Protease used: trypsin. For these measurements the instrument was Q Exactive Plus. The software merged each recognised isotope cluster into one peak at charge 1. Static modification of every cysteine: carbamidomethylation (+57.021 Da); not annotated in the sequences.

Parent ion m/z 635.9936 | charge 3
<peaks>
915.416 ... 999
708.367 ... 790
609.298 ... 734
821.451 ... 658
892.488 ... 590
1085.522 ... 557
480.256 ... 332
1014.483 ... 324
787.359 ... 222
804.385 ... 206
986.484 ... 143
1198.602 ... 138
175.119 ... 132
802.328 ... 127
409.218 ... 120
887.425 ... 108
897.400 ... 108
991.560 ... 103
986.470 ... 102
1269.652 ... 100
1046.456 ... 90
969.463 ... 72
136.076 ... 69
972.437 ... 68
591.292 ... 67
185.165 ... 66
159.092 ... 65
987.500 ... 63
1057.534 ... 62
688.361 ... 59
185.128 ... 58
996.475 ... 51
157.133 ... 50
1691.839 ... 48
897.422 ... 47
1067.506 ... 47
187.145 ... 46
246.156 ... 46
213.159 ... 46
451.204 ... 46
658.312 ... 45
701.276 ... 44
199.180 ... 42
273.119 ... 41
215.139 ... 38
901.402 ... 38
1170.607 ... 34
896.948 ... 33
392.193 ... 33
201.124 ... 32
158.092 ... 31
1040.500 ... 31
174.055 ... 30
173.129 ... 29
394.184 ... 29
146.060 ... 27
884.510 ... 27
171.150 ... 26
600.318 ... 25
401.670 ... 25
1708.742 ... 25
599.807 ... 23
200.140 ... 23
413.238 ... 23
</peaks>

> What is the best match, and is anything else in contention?
1) LTGRDDEQVALVEAYAR - very strong, 99%

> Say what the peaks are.
136.08 -> immonium Y, 157.13 -> int. AL-28, 158.09 -> y1-17, 175.12 -> y1, 185.13 -> int. AL, 185.17 -> int. LV-28, 187.15 -> a2, 213.16 -> int. LV, 215.14 -> b2, 246.16 -> y2, 392.19 -> y3-17, 394.18 -> b7^2, 409.22 -> y3, 413.24 -> int. ALVE, 480.26 -> y4, 591.29 -> y5-18, 599.81 -> b11^2, 609.30 -> y5, 658.31 -> b6, 708.37 -> y6, 787.36 -> b7, 821.45 -> y7, 887.43 -> a8, 892.49 -> y8, 896.95 -> y16^2, 897.40 -> b8-18, 915.42 -> b8, 986.48 -> a9, 991.56 -> y9, 996.48 -> b9-18, 1014.48 -> b9, 1057.53 -> a10, 1067.51 -> b10-18, 1085.52 -> b10, 1170.61 -> a11, 1198.60 -> b11, 1691.84 -> y15

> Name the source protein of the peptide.
aconitate hydratase (acnD, A0A2C6CZN1), residues 317 to 333 (shared; other genes: 3).

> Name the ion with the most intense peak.
The ion b8 gives the peak at m/z 915.416; it corresponds to the first 8 residues (LTGRDDEQ), charge 1+.

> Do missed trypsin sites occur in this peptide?
Total missed: 1 (after R4).

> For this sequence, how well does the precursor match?
Theory gives m/z 635.9937; the error is then -0.1 ppm.